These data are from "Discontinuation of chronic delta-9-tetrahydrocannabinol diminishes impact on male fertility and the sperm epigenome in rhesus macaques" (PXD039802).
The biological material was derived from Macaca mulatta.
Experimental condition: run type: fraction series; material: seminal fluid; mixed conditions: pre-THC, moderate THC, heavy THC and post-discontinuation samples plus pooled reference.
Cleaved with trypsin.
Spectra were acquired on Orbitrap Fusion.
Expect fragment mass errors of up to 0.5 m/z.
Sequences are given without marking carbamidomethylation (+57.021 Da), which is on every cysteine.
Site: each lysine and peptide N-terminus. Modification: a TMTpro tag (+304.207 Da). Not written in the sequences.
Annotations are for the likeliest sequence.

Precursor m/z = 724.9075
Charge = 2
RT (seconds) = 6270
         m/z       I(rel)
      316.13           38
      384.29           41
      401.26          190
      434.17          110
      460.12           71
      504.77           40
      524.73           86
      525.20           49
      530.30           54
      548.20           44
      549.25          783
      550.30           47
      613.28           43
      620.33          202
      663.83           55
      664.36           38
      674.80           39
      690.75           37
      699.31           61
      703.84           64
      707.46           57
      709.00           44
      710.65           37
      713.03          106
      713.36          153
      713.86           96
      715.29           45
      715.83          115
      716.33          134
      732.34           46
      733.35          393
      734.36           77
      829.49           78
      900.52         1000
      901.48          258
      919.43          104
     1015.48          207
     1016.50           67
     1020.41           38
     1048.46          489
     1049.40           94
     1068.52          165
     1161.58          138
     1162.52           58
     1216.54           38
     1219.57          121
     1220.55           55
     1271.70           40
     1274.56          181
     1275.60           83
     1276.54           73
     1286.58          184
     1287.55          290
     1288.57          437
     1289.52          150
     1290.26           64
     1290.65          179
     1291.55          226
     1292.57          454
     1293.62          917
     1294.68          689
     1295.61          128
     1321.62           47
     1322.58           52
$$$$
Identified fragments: 401.26 -> y3+ +LLR | 530.30 -> y4+ +E | 716.33 -> y5+ +W | 829.49 -> y6+ +I | 900.52 -> y7+ +A | 1015.48 -> y8+ +D | 434.17 -> b1+ +E | 549.25 -> b2+ +D | 620.33 -> b3+ +A | 733.35 -> b4+ +I | 919.43 -> b5+ +W | 1048.46 -> b6+ +E | 1161.58 -> b7+ +L | 1274.56 -> b8+ +L | 384.29 -> y3-NH3+ | 699.31 -> y5-NH3+ | 715.29 -> b4-H2O+ | 715.83 -> precursor-H2O++ | 550.30 -> b2+ isotope | 734.36 -> b4+ isotope | 1016.50 -> y8+ isotope | 1049.40 -> b6+ isotope | 1162.52 -> b7+ isotope | 1275.60 -> b8+ isotope
Best candidate: EDAIWELLR [confident]
Mass error: +0.6 ppm; Share of listed intensity explained: 45%; Bond coverage: 8 of 8; Observed mass: 1447.800 Da; Order not shown by the fragments: none